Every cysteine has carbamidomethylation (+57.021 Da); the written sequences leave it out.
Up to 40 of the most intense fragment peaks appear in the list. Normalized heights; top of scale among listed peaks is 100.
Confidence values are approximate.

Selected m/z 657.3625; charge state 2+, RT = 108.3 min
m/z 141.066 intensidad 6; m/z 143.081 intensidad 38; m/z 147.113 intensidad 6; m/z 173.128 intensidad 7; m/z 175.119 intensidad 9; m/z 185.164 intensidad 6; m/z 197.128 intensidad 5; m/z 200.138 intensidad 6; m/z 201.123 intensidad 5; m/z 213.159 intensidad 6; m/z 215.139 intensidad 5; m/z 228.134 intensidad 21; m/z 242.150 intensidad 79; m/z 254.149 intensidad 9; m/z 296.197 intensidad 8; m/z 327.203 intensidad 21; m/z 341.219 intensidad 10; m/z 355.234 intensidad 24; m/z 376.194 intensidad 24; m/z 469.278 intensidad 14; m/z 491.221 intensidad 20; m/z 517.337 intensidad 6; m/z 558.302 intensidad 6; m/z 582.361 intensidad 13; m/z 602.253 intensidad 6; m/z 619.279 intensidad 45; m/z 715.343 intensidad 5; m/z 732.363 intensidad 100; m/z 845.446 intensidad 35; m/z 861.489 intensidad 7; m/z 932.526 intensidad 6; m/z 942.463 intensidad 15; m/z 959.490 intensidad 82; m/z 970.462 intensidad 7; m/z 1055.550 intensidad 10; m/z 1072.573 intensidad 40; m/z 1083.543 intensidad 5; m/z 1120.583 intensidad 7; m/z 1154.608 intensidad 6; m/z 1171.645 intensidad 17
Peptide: [Carbamyl]-VVLNILQDSNR - very high, 99%
PTMs: carbamylation on the N-terminus; Formula: C55H96N18O19; Monoisotopic mass: 1312.7099 Da; Precursor mass error: +0.4 ppm; Matched intensity: 87%; Backbone bonds with an ion: 9 of 10; Measured neutral mass: 1312.710 Da; Stretches of unproven order: S9-N10
Peaks accounted for: 175.119 y1, 376.194 y3, 491.221 y4, 619.279 y5, 732.363 y6, 845.446 y7, 959.490 y8, 1072.573 y9, 1171.645 y10, 143.081 b1, 242.150 b2, 355.234 b3, 469.278 b4, 582.361 b5, 602.253 y5-NH3, 715.343 y6-NH3, 942.463 y8-NH3, 1055.550 y9-NH3, 1154.608 y10-NH3, 185.164 internal VL-CO, 200.138 internal LN-CO, 213.159 internal VL, 228.134 internal LN, 327.203 internal VLN, 341.219 internal LNI

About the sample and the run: organism=Homo sapiens. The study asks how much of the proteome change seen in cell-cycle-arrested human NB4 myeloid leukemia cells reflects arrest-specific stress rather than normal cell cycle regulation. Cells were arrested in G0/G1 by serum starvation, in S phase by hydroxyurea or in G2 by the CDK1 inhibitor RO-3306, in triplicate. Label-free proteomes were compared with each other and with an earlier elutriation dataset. The sample: strain: NB4; material: cells; medium: RPMI-1640; method: label-free nanoLC-MS/MS, Q Exactive, Top10 HCD. The digesting enzyme was trypsin. Frag. method: HCD.